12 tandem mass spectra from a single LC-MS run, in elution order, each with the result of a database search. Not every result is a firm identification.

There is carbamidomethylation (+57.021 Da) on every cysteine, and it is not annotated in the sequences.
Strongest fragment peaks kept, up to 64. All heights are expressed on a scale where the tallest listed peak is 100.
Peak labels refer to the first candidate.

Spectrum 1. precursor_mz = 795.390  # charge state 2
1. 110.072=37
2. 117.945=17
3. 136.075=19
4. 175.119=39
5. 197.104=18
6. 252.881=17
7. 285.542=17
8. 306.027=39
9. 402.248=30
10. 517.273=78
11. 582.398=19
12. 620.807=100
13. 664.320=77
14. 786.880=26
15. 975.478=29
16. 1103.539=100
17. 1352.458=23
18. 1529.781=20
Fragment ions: 175.119 (y1 +R); 402.248 (y3 +QV); 517.273 (y4 +D); 975.478 (y9); 1103.539 (y11 +GA); 620.807 (y12^2 +H); 664.320 (y13^2 +S); 786.880 (p-NH3^2); 110.072 (imm. H); 136.075 (imm. Y)
Best candidate: YVSHGATGKGN(deam)DQVR [98%]
Bonds covered: 7 of 14 | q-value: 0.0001 | Protein: Argininosuccinate synthase (ASS1, P00966) | Residues the ladder does not order: Y1-V2, G5-A6, T7-N11, Q13-V14

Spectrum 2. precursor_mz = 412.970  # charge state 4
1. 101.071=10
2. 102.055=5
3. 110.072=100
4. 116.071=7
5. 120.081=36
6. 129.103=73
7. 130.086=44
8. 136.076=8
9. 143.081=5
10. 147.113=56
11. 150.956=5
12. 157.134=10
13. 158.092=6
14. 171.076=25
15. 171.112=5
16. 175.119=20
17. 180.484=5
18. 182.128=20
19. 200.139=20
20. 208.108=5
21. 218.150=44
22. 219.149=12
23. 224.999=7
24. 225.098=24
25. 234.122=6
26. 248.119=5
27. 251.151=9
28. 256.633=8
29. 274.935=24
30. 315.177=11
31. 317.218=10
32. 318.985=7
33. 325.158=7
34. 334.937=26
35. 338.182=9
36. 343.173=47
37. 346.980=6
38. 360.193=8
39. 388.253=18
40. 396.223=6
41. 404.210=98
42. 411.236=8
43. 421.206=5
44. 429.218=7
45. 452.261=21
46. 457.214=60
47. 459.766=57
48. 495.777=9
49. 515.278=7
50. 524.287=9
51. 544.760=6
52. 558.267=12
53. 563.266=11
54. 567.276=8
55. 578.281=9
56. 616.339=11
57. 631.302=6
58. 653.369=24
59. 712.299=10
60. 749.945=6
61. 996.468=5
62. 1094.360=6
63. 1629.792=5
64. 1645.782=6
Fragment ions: 147.113 (y1 +K); 218.150 (y2 +A); 317.218 (y3 +V); 388.253 (y4 +A); 653.369 (y6 +HQ); 452.261 (y8^2 +HL); 495.777 (y9^2 +S); 343.173 (b3 +(ac)-RGS); 457.214 (b4 +N); 558.267 (b5 +T); 567.276 (b10^2); 631.302 (b11^2 +Q); 421.206 (b11^3); 129.103 (y1-H2O); 130.086 (y1-NH3); 200.139 (y2-H2O); 325.158 (b3-H2O); 315.177 (a3); 429.218 (a4); 171.112 (int AV); 225.098 (int SH); 251.151 (int HL); 338.182 (int SHL); 101.071 (imm. Q); 110.072 (imm. H)
Best candidate: (ac)-RGSNTTSHLHQAVAK [85%]
Bonds covered: 11 of 14 | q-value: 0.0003 | Protein: Cytochrome b-c1 complex subunit 2, mitochondrial (UQCRC2, P22695) | Residues the ladder does not order: R1-S3, H8-L9

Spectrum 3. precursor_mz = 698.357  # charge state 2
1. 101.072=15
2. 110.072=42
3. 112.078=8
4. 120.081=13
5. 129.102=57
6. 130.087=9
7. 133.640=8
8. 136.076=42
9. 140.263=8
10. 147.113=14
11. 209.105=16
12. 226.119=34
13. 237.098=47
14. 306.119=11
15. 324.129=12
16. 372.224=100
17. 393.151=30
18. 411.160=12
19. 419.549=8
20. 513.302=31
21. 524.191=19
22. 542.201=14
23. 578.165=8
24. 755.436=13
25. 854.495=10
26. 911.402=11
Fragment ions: 147.113 (y1 +K); 372.224 (y3 +PQ); 755.436 (y7); 854.495 (y8 +V); 237.098 (b2 +(fo)-AH); 324.129 (b3 +S); 411.160 (b4 +S); 542.201 (b5 +M); 911.402 (b9); 129.102 (y1-H2O); 130.087 (y1-NH3); 306.119 (b3-H2O); 393.151 (b4-H2O); 524.191 (b5-H2O); 209.105 (a2); 226.119 (int PQ); 101.072 (imm. Q); 110.072 (imm. H)
Best candidate: (fo)-AHSSMVGVNLPQK [90%]
Bonds covered: 8 of 12 | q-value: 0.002 | Protein: Phosphoglycerate kinase 1 (PGK1, P00558) | Residues the ladder does not order: A1-H2, G7-N9, P11-Q12

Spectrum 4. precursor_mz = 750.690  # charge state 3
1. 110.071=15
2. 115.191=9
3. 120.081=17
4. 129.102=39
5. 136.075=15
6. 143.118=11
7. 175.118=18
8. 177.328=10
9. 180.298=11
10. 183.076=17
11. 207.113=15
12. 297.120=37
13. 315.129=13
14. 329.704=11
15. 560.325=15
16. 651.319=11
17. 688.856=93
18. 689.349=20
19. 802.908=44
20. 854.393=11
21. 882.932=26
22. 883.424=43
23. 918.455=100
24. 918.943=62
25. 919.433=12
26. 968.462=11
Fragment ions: 175.118 (y1 +R); 560.325 (y4 +TQR); 688.856 (y12^2); 802.908 (y14^2 +LD); 882.932 (y15^2 +C); 918.455 (y16^2 +A); 315.129 (b3 +EAN); 183.076 (b2-H2O); 297.120 (b3-H2O); 968.462 (b9-H2O); 120.081 (imm. F)
Best candidate: EANVACLDLGFQQGADTQRR selected as M+1 [60%] / EANVACLDLGFQ(deam)QGADTQRR [10%] / EANVACLDLGFQQ(deam)GADTQRR [10%]

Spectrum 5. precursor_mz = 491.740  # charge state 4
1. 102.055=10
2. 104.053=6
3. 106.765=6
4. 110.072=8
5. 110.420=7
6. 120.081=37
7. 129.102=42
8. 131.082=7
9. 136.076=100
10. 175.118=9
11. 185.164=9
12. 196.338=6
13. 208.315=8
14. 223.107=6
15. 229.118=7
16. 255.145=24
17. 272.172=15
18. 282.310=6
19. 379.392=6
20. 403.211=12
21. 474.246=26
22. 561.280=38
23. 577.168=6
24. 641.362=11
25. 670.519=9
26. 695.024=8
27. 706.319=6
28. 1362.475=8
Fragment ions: 175.118 (y1 +R); 272.172 (y2 +P); 403.211 (y3 +M); 474.246 (y4 +A); 561.280 (y5 +S); 255.145 (y2-NH3); 102.055 (imm. E); 104.053 (imm. M); 120.081 (imm. F); 136.076 (imm. Y)
Best candidate: YKTPDFESTGLYSAMPR selected as M+1 [90%]
Bonds covered: 5 of 16 | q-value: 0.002 | Protein: Glycine amidinotransferase, mitochondrial (GATM, P50440) | Residues the ladder does not order: Y1-Y12

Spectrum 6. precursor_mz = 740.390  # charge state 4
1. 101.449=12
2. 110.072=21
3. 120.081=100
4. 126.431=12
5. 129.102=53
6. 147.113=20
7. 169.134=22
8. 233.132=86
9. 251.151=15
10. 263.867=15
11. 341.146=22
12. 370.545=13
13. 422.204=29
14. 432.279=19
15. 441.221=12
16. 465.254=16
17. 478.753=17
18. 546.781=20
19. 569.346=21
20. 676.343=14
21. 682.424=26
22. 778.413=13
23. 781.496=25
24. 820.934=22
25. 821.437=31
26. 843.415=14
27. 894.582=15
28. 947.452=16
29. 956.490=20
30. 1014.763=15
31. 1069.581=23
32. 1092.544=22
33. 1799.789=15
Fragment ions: 147.113 (y1 +K); 432.279 (y4 +SVV); 569.346 (y5 +H); 682.424 (y6 +I); 781.496 (y7 +V); 894.582 (y8 +L); 820.934 (y16^2); 843.415 (b8); 422.204 (b8^2); 956.490 (b9 +I); 478.753 (b9^2); 1069.581 (b10 +I); 129.102 (y1-H2O); 233.132 (a2); 251.151 (int IH); 341.146 (int PQD); 110.072 (imm. H); 120.081 (imm. F); 821.437 (y16^2 isotope)
Best candidate: M(ox)IGGKPQDIIFTSGGTESNNLVIHSVVK selected as M+1 [75%] / M(ox)IGGKPQDIIFTSGGTESNN(deam)LVIHSVVK [10%]
Either deamidation, or the instrument picked a heavier isotope.
Protein: Selenocysteine lyase (SCLY, Q96I15)

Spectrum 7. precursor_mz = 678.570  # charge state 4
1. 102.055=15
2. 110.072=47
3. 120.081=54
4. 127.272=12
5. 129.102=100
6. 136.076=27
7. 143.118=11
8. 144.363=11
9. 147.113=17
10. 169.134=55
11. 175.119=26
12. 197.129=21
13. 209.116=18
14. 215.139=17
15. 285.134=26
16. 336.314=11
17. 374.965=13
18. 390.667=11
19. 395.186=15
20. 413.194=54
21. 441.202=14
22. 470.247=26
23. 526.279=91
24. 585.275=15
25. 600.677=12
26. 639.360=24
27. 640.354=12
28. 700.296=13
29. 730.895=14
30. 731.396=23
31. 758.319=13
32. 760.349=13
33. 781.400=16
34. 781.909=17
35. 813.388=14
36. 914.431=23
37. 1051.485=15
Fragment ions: 175.119 (y1 +R); 470.247 (y4 +GHT); 585.275 (y5 +D); 700.296 (y6 +D); 813.388 (y7 +L); 914.431 (y8 +T); 1051.485 (y9 +H); 285.134 (b2 +HF); 413.194 (b3 +Q); 526.279 (b4 +I); 639.360 (b5 +I); 395.186 (b3-H2O); 169.134 (int PV-CO); 197.129 (int PV); 215.139 (int TL); 102.055 (imm. E); 110.072 (imm. H); 120.081 (imm. F)
Best candidate: HFQIIPVEDDGEMFHTLDDGHTR selected as M+2 [99%]
Bonds covered: 11 of 22 | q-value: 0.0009 | Protein: Growth factor receptor-bound protein 14 (GRB14, Q14449) | Residues the ladder does not order: H1-F2, P6-F14, G20-T22

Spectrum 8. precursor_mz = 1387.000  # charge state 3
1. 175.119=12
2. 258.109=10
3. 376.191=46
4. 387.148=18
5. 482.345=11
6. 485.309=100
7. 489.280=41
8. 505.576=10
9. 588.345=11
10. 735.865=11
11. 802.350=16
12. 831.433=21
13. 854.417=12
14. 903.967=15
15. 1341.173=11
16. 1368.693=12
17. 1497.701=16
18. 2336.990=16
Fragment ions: 175.119 (y1 +R); 376.191 (y3 +SN); 489.280 (y4 +I); 588.345 (y5 +V); 831.433 (y7 +NE); 258.109 (b3 +AAD); 387.148 (b4 +E); 1497.701 (b14); 854.417 (b16^2 +PL); 903.967 (b17^2 +V)
Best candidate: AADEVAEGKLNDHFPLVVWQTGSGTQTNM(ox)NVNEVISNR selected as M+2 [30%] / AADEVAEGKLNDHFPLVVWQTGSGTQTN(deam)M(ox)NVNEVISNR selected as M+1 [25%] / AADEVAEGKLNDHFPLVVWQTGSGTQTNM(ox)N(deam)VNEVISNR selected as M+1 [15%] / AADEVAEGKLNDHFPLVVWQ(deam)TGSGTQTNM(ox)NVNEVISNR selected as M+1 [5%]
Either deamidation, or the instrument picked a heavier isotope.

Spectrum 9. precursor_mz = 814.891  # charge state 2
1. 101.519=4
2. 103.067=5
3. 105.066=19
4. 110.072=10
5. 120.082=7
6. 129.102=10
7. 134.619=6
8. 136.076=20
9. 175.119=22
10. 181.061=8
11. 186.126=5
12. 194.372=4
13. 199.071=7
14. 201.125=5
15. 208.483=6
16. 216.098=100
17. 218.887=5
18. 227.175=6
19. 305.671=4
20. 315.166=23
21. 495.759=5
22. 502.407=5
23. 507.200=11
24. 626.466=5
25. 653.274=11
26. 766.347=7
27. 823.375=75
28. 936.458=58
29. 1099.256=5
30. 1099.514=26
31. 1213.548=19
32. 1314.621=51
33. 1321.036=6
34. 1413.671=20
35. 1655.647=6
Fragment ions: 175.119 (y1 +R); 653.274 (y4 +EW(diox)M); 766.347 (y5 +I); 823.375 (y6 +G); 936.458 (y7 +L); 1099.514 (y8 +Y); 1213.548 (y9 +N); 1314.621 (y10 +T); 1413.671 (y11 +V); 216.098 (b2 +SQ); 315.166 (b3 +V); 507.200 (y3-NH3); 199.071 (b2-NH3); 201.125 (int VT); 136.076 (imm. Y)
Best candidate: SQVTNYLGIEW(diox)MR [75%] / SQVTNYLGIEWM(diox)R [15%]
The site of the modification is ambiguous.
Protein: Glycine amidinotransferase, mitochondrial (GATM, P50440)

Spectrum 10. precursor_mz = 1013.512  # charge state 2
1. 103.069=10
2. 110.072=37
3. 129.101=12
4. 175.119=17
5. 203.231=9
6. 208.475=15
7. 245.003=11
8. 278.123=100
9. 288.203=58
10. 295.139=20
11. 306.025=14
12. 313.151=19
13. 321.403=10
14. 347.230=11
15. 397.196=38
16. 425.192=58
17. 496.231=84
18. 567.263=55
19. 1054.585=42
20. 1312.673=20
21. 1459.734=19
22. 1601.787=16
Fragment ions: 175.119 (y1 +R); 288.203 (y2 +I); 1054.585 (y9); 1312.673 (y11 +EE); 1459.734 (y12 +F); 1601.787 (y14 +AA); 278.123 (b3 +(+26)-GGH); 425.192 (b4 +F); 496.231 (b5 +A); 567.263 (b6 +A); 397.196 (a4); 110.072 (imm. H)
Best candidate: (+26)-GGHFAAFEEPELLAQDIR [40%]

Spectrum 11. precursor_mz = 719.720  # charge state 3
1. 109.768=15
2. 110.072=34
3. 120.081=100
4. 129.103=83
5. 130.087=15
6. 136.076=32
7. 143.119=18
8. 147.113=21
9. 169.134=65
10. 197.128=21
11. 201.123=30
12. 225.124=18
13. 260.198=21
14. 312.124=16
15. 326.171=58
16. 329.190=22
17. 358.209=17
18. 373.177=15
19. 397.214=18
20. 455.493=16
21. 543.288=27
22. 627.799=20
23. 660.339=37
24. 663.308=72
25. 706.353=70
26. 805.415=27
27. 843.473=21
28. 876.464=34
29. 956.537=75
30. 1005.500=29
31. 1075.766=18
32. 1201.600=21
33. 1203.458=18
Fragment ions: 329.190 (y3 +PGR); 543.288 (y5 +S(fo)V); 706.353 (y6 +Y); 805.415 (y7 +V); 876.464 (y8 +A); 1005.500 (y9 +E); 1201.600 (y11 +PV); 843.473 (b7); 956.537 (b8 +L); 201.123 (a2); 169.134 (int PV-CO); 197.128 (int PV); 326.171 (int PVE); 358.209 (int PFL); 120.081 (imm. F); 136.076 (imm. Y)
Best candidate: DLEKPFLLPVEAVYS(fo)VPGR [40%]

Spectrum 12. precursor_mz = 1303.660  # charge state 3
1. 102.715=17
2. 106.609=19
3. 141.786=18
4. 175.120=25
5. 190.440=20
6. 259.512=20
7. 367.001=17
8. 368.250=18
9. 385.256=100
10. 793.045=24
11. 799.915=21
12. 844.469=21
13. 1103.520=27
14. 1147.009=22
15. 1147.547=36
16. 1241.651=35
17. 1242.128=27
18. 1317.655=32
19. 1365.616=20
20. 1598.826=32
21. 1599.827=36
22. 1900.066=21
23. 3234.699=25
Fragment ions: 175.120 (y1 +R); 385.256 (y3 +PL); 844.469 (y7); 1147.547 (y10 +GMD); 1317.655 (y12 +GI); 1598.826 (y15 +PAL); 799.915 (y15^2); 1599.827 (y15 isotope)
Best candidate: GLVGGQEEASQEAGLPAGAGPSPTFPALGIGMDSCVIPLR selected as M+2 [55%]

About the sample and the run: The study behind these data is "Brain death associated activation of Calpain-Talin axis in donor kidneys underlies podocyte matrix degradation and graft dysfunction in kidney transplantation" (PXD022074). Source species: Homo sapiens. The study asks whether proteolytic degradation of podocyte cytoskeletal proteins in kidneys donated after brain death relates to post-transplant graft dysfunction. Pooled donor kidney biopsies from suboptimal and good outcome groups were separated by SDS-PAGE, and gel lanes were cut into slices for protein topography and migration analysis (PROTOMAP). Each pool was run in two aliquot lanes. The sample: run type: fraction series; material: kidney cortex biopsy, pooled; fraction: gel slice 14. Digestion: trypsin. What were the spectra measured on? Q Exactive HF.